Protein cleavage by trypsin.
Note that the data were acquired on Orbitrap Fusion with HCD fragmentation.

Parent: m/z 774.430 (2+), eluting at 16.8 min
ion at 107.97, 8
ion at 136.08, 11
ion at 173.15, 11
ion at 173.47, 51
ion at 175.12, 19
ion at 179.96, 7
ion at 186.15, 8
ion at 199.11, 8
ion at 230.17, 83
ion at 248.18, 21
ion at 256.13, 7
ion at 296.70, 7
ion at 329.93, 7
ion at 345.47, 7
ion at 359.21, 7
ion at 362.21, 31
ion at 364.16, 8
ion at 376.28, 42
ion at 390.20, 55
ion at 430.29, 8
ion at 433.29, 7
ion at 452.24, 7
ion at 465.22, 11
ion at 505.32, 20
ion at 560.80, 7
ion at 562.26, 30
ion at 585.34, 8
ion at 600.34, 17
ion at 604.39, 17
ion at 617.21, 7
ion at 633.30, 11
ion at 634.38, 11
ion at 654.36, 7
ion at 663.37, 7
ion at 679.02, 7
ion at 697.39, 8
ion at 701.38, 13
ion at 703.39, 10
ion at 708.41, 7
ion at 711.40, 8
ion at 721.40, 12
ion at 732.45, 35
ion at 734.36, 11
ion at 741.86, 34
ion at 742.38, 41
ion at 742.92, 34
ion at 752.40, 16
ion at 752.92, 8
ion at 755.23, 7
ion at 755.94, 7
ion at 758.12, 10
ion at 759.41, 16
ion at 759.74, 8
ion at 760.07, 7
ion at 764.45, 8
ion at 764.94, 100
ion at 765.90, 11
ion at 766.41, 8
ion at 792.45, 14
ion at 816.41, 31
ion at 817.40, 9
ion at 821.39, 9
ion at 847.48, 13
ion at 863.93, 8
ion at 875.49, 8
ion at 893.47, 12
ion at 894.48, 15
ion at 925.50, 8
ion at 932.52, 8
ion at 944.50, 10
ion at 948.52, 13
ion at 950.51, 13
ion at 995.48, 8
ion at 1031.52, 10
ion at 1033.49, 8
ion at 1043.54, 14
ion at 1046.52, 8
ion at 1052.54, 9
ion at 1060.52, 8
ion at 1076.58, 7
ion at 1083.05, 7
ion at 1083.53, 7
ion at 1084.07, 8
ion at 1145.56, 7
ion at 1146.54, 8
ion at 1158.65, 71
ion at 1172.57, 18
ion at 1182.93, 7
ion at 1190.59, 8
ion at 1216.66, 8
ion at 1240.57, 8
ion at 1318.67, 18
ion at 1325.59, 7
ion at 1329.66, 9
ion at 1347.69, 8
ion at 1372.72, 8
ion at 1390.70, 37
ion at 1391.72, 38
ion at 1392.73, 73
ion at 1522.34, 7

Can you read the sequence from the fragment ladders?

The precursor sits at m/z 774.430 with charge 2+, so the neutral mass is 1546.845 Da.

y ladder from the C-terminus, baseline water + proton = 19.018:
y1 376.28: +357.26 = K(+229.16)
y2 505.32: +129.04 = E
y3 604.39: +99.07 = V
y4 732.45: +128.06 = Q
y5 847.48: +115.03 = D
y6 948.52: +101.04 = T
y8 1158.65: +210.13 = a gap that fits L/I + P (order open)
From the last y ion up to MH+: 389.20 = C(+57.02) with the terminal +229.16

b series read N-terminus first; origin at a proton (1.007):
b1 390.20: +389.19 = C(+57.02) with the terminal +229.16
b3 600.34: +210.14 = a gap that fits L/I + P (order open)
b4 701.38: +101.04 = T
b5 816.41: +115.03 = D
b7 1043.54: +227.13 = a gap that fits A + R, or L/I + N, or Q + V (order open)
b8 1172.57: +129.03 = E
The last b ion falls 357.27 short of MH+ minus water, which corresponds to K(+229.16)

Together the steps give [+229.1629]-C[+57.0215][gap 210.14]TDQVEK[+229.1629], with each open stretch written as its mass.

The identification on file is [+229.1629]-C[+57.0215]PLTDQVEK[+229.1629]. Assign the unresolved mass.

PL accounts for the 210.14 gap (calc. 210.137).
Whole peptide: calculated 1546.843 Da, measured 1546.845.

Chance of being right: 99%
Assigned peaks:
- y1, 376.28
- y2, 505.32
- y3, 604.39
- y4, 732.45
- y5, 847.48
- y6, 948.52
- y8, 1158.65
- b1, 390.20
- b3, 600.34
- b4, 701.38
- b5, 816.41
- b7, 1043.54
- b8, 1172.57
- a1, 362.21
- tag ion, 230.17